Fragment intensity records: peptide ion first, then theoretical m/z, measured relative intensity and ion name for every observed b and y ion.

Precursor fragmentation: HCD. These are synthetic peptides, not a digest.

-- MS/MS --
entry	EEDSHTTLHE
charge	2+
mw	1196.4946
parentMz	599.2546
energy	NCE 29
|m/z|Intensity|label|
|---|---|---|
|148.0604|9.0|y1|
|259.0925|18.0|b2|
|285.1194|100.0|y2|
|369.1825|17.0|y6²⁺|
|374.1194|6.0|b3|
|398.2034|12.0|y3|
|412.6985|32.0|y7²⁺|
|461.1514|2.0|b4|
|470.2120|52.0|y8²⁺|
|499.2511|27.0|y4|
|525.7280|96.0|b9²⁺|
|534.7333|46.0|y9²⁺|
|598.2103|16.0|b5|
|600.2988|66.0|y5|
|699.2580|13.0|b6|
|737.3577|32.0|y6|
|800.3057|18.0|b7|
|824.3897|24.0|y7|
|913.3898|50.0|b8|
|939.4166|45.0|y8|
|1050.4487|4.0|b9|
|1068.4592|4.0|y9|

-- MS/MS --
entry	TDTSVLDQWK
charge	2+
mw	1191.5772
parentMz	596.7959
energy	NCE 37
|m/z|Intensity|label|
|---|---|---|
|147.1128|15.0|y1|
|217.0819|100.0|b2|
|318.1296|13.0|b3|
|333.1921|57.0|y2|
|461.2507|23.0|y3|
|576.2776|49.0|y4|
|689.3617|81.0|y5|
|788.4301|34.0|y6|
|875.4622|40.0|y7|
|976.5098|27.0|y8|
|1091.5367|5.0|y9|

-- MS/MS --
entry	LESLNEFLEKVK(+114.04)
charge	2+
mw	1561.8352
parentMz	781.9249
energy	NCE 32
|m/z|Intensity|label|
|---|---|---|
|243.1339|81.0|b2|
|261.1557|88.0|y1|
|330.1660|67.0|b3|
|360.2242|57.0|y2|
|443.2500|4.0|b4|
|488.3191|78.0|y3|
|557.2930|8.0|b5|
|560.8035|3.0|y8²⁺|
|617.3617|90.0|y4|
|651.8506|4.0|b11²⁺|
|660.8615|4.0|y10²⁺|
|686.3356|16.0|b6|
|730.4457|80.0|y5|
|833.4039|12.0|b7|
|877.5142|100.0|y6|
|946.4880|3.0|b8|
|1006.5568|52.0|y7|
|1075.5306|3.0|b9|
|1120.5997|75.0|y8|
|1203.6256|3.0|b10|
|1233.6837|15.0|y9|
|1302.6940|20.0|b11|
|1320.7158|39.0|y10|
|1449.7584|4.0|y11|

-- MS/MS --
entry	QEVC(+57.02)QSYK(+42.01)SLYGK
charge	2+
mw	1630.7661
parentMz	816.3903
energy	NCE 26
|m/z|Intensity|label|
|---|---|---|
|147.1128|6.0|y1|
|204.1343|65.0|y2|
|258.1085|59.0|b2|
|357.1768|56.0|b3|
|367.1976|68.0|y3|
|480.2816|22.0|y4|
|517.2075|7.0|b4|
|567.3137|67.0|y5|
|638.3055|54.0|y10²⁺|
|645.2661|5.0|b5|
|687.8397|20.0|y11²⁺|
|737.4192|38.0|y6|
|900.4825|48.0|y7|
|987.5146|100.0|y8|
|1115.5731|55.0|y9|
|1275.6038|88.0|y10|
|1374.6722|59.0|y11|

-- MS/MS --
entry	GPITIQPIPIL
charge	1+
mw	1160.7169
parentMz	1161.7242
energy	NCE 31
|m/z|Intensity|label|
|---|---|---|
|155.0815|10.0|b2|
|268.1656|41.0|b3|
|342.2387|100.0|y3|
|369.2133|20.0|b4|
|455.3228|4.0|y4|
|482.2973|17.0|b5|
|552.3755|22.0|y5|
|610.3559|56.0|b6|
|707.4086|21.0|b7|
|820.4927|34.0|b8|

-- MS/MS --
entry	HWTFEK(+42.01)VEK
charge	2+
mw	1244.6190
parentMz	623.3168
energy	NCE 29
|m/z|Intensity|label|
|---|---|---|
|147.1128|17.0|y1|
|276.1554|23.0|y2|
|324.1455|82.0|b2|
|375.2238|11.0|y3|
|425.1932|4.0|b3|
|436.2085|14.0|b6²⁺|
|545.3293|11.0|y4|
|554.7873|3.0|y8²⁺|
|674.3719|8.0|y5|
|701.3042|5.0|b5|
|821.4404|17.0|y6|
|871.4097|22.0|b6|
|922.4880|100.0|y7|
|970.4781|26.0|b7|
|1099.5208|13.0|b8|
|1108.5674|56.0|y8|

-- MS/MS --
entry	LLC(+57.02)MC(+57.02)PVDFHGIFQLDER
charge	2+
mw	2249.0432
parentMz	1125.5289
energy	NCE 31
|m/z|Intensity|label|
|---|---|---|
|175.1190|21.0|y1|
|227.1754|13.0|b2|
|304.1616|100.0|y2|
|387.2061|89.0|b3|
|419.1885|18.0|y3|
|518.2465|16.0|b4|
|532.2725|14.0|y4|
|631.3198|2.0|y10²⁺|
|660.3311|17.0|y5|
|678.2772|13.0|b5|
|688.8333|2.0|y11²⁺|
|775.3300|2.0|b6|
|786.8939|36.0|y13²⁺|
|807.3995|43.0|y6|
|866.9092|21.0|y14²⁺|
|874.3984|5.0|b7|
|920.4836|10.0|y7|
|932.4294|10.0|y15²⁺|
|977.5051|62.0|y8|
|989.4253|8.0|b8|
|1012.4448|24.0|y16²⁺|
|1068.9868|5.0|y17²⁺|
|1114.5640|39.0|y9|
|1136.4938|2.0|b9|
|1261.6324|44.0|y10|
|1273.5526|10.0|b10|
|1330.5741|6.0|b11|
|1376.6593|24.0|y11|
|1443.6582|7.0|b12|
|1475.7278|5.0|y12|
|1572.7805|41.0|y13|
|1732.8112|5.0|y14|

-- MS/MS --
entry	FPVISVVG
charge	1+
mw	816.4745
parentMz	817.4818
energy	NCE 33
|m/z|Intensity|label|
|---|---|---|
|175.1077|6.0|y2|
|245.1284|64.0|b2|
|344.1969|100.0|b3|
|457.2809|48.0|b4|
|544.3130|36.0|b5|
|643.3813|23.0|b6|
|742.4498|10.0|b7|

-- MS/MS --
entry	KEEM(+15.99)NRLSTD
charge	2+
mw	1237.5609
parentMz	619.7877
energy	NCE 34
|m/z|Intensity|label|
|---|---|---|
|134.0448|17.9|y1|
|235.0925|71.4|y2|
|258.1448|39.3|b2|
|322.1245|17.9|y3|
|387.1874|25.0|b3|
|402.6871|28.6|b6²⁺|
|435.2086|7.1|y4|
|459.2291|17.9|b7²⁺|
|502.7451|53.6|b8²⁺|
|553.2690|42.9|b9²⁺|
|591.3097|17.9|y5|
|705.3526|35.7|y6|
|804.3669|7.1|b6|
|852.3880|28.6|y7|
|917.4509|100.0|b7|
|981.4306|71.4|y8|
|1004.4830|3.6|b8|
|1110.4731|71.4|y9|

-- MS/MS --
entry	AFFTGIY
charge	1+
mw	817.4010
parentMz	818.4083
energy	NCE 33
|m/z|Intensity|label|
|---|---|---|
|182.0812|20.0|y1|
|219.1128|100.0|b2|
|295.1652|15.0|y2|
|352.1867|4.0|y3|
|366.1812|43.0|b3|
|467.2289|21.0|b4|
|524.2504|58.0|b5|
|600.3028|3.0|y5|
|637.3344|11.0|b6|

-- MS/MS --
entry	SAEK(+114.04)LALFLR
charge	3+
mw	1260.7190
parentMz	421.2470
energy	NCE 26
|m/z|Intensity|label|
|---|---|---|
|159.0764|21.0|b2|
|175.1190|8.0|y1|
|218.1394|5.0|y3²⁺|
|265.6321|4.0|b4²⁺|
|274.6814|10.0|y4²⁺|
|288.1190|6.0|b3|
|288.2030|21.0|y2|
|310.2000|1.0|y5²⁺|
|322.1741|3.0|b5²⁺|
|357.6927|7.0|b6²⁺|
|435.2714|100.0|y3|
|487.8109|6.0|y7²⁺|
|530.2569|10.0|b4|
|548.3555|87.0|y4|
|552.3322|6.0|y8²⁺|
|587.8508|3.0|y9²⁺|
|619.3926|50.0|y5|
|643.3409|14.0|b5|
|714.3781|25.0|b6|
|732.4767|11.0|y6|
|827.4622|4.0|b7|

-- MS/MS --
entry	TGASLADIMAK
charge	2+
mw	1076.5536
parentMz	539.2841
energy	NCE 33
|m/z|Intensity|label|
|---|---|---|
|147.1128|92.0|y1|
|159.0764|100.0|b2|
|218.1499|34.0|y2|
|230.1135|35.0|b3|
|317.1456|14.0|b4|
|349.1904|23.0|y3|
|381.2149|12.0|y7²⁺|
|462.2745|24.0|y4|
|577.3014|29.0|y5|
|648.3385|78.0|y6|
|761.4226|44.0|y7|
|848.4546|80.0|y8|
|919.4918|34.0|y9|
|976.5132|23.0|y10|

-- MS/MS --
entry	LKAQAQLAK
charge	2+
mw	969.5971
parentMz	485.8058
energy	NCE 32
|m/z|Intensity|label|
|---|---|---|
|147.1128|16.0|y1|
|218.1499|8.0|y2|
|230.1499|2.0|y4²⁺|
|242.1863|11.0|b2|
|313.2234|5.0|b3|
|320.6925|1.0|b6²⁺|
|331.2340|7.0|y3|
|429.2638|41.0|y8²⁺|
|441.2820|1.0|b4|
|459.2926|6.0|y4|
|530.3297|15.0|y5|
|640.3777|8.0|b6|
|658.3882|13.0|y6|
|729.4254|100.0|y7|
|753.4617|2.0|b7|
|824.4988|1.0|b8|
|857.5203|6.0|y8|

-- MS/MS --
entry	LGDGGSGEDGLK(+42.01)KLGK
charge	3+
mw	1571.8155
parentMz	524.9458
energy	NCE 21
|m/z|Intensity|label|
|---|---|---|
|171.1128|14.0|b2|
|286.1397|5.0|b3|
|343.1612|1.0|b4|
|393.2658|3.0|y7²⁺|
|450.7793|1.0|y8²⁺|
|543.8113|4.0|y10²⁺|
|587.3273|5.0|y11²⁺|
|615.4188|1.0|y5|
|615.8381|9.0|y12²⁺|
|644.3488|25.0|y13²⁺|
|701.8622|76.0|y14²⁺|
|730.3730|100.0|y15²⁺|
|785.5244|1.0|y7|
|788.3057|1.0|b9|